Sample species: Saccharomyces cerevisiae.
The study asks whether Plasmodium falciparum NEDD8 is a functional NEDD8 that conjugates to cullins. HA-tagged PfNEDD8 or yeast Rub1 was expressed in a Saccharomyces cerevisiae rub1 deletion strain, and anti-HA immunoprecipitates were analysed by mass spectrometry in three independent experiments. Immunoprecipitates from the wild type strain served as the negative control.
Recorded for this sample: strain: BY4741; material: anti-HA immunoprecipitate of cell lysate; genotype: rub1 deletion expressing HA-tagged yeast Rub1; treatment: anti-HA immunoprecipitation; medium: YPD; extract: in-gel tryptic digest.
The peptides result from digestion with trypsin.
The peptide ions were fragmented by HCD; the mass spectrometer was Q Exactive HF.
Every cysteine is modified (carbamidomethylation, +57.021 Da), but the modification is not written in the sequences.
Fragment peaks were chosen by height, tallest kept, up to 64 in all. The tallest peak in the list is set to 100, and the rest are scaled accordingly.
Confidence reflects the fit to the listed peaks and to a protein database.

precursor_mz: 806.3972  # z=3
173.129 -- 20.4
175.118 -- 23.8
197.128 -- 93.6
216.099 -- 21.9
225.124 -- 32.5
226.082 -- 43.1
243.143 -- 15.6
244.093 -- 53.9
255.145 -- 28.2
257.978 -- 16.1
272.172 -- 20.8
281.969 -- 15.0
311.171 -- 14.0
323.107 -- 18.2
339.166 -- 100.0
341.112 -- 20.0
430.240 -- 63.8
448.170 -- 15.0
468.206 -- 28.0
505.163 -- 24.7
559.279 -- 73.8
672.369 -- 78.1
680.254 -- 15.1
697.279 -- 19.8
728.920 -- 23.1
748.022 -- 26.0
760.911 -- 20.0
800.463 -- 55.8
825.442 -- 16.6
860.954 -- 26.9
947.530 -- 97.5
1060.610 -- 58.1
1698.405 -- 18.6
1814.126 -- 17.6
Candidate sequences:
#1 [-17.0265]-QINENDAEAM[+15.9949]NKIFKIEGTPR 99%
Calculated monoisotopic mass: 2416.1693 Da
Backbone bonds with an ion: 14 of 20
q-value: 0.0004
Measured neutral mass: 2416.170 Da
Residues the ladder does not order: Q1-I2, N5-D6, A9-K12, G18-T19
Peak annotations: 175.12 = y1 | 197.13 = a2 | 216.10 = internal NE-CO | 225.12 = b2 | 226.08 = internal NE-H2O | 243.14 = internal NK | 244.09 = internal NE | 255.15 = y2-NH3 | 272.17 = y2 | 311.17 = a3 | 339.17 = b3 | 430.24 = y4 | 468.21 = b4 | 559.28 = y5 | 672.37 = y6 | 680.25 = b6-NH3 | 697.28 = b6 | 728.92 = y13-CH4SO^2 | 760.91 = y13^2 | 800.46 = y7 | 825.44 = y14^2 | 860.95 = y15^2 | 947.53 = y8 | 1060.61 = y9